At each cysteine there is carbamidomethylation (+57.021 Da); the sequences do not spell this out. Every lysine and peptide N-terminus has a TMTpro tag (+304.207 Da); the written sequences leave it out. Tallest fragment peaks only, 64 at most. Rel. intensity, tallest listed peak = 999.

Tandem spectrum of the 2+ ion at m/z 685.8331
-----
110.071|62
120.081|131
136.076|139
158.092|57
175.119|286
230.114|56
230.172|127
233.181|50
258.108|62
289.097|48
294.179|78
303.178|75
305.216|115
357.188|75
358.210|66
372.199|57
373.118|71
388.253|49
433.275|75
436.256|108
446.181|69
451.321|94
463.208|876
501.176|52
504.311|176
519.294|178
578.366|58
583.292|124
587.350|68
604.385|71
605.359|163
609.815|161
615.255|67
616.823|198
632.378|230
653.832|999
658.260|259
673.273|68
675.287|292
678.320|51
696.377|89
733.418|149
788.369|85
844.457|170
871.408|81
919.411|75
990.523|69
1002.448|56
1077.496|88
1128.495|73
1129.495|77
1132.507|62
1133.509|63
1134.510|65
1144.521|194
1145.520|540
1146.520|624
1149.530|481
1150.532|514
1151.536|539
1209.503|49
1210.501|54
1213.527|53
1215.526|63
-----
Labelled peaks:
- y1, 175.119
- y2, 303.178
- y3, 463.208
- y5, 675.287
- y6, 788.369
- b1, 436.256
- b2, 583.292
- b3, 696.377
- y1-NH3, 158.092
- y3-NH3, 446.181
- y5-NH3, 658.260
- y7-CH4SO, 871.408
- b2-CH4SO, 519.294
- b3-CH4SO, 632.378
- b5-CH4SO, 844.457
- precursor-CH4SO++, 653.832
- int(PDC), 373.118
- int(PDCQ), 501.176
- whole tag, 305.216
Top hit: MM[+15.9949]IPDCQR (confidence 0.60); else M[+15.9949]MIPDCQR (confidence 0.35)
Protein's organism: Homo sapiens
Neutral mass: 1369.652 Da

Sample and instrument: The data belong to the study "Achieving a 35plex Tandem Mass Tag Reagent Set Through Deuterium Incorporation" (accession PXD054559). The specimen is from Homo sapiens. Sample conditions: material: cells. Peptides were generated by digestion with trypsin. The peptide ions were fragmented by HCD.